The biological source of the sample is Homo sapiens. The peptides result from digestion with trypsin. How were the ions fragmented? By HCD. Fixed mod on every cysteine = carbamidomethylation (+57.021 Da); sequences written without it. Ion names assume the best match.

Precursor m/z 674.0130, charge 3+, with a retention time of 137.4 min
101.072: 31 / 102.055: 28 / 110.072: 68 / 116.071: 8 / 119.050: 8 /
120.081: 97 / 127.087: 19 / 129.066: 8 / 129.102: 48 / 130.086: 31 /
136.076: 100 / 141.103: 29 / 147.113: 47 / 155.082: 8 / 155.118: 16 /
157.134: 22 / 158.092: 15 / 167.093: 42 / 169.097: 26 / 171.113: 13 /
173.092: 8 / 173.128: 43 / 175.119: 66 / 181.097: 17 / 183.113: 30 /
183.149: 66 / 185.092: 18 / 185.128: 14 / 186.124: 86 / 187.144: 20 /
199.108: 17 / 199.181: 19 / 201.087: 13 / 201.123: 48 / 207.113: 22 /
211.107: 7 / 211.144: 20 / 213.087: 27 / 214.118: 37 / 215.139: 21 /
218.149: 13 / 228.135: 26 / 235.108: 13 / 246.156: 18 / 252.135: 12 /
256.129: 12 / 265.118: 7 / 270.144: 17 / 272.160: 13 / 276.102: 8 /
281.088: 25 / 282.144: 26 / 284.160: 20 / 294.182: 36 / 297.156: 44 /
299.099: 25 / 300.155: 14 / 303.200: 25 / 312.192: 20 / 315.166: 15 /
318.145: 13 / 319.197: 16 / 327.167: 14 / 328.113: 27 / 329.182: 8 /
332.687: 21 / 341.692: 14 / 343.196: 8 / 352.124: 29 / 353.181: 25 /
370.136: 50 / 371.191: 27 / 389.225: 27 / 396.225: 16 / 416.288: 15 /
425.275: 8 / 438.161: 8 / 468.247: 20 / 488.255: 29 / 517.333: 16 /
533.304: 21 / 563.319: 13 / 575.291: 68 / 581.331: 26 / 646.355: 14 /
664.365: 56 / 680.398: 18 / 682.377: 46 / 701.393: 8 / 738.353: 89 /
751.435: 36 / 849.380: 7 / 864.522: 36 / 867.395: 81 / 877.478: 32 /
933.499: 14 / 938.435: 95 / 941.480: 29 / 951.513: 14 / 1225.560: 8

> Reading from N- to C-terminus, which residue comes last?
R, that is, arginine.

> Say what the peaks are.
175.119 = y1, 246.156 = y2, 488.255 = y4, 575.291 = y5, 738.353 = y6, 867.395 = y7, 938.435 = y8, 199.108 = b2, 300.155 = b3, 371.191 = b4, 468.247 = b5, 581.331 = b6, 682.377 = b7, 158.092 = y1-NH3, 849.380 = y7-H2O, 181.097 = b2-H2O, 282.144 = b3-H2O, 353.181 = b4-H2O, 563.319 = b6-H2O, 664.365 = b7-H2O, 951.513 = b10-H2O, 171.113 = a2, 272.160 = a3, 343.196 = a4, 252.135 = internal-TAP-H2O, 270.144 = internal-TAP, 294.182 = internal-PIT-H2O, 312.192 = internal-PIT, 425.275 = internal-PITI, 101.072 = immonium Q, 102.055 = immonium E, 136.076 = immonium Y

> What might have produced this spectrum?
PTTAPITISSLAEYSNQAR, 0.90

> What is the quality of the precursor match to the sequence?
From the calculated m/z, 674.0164, an error of -5.0 ppm follows.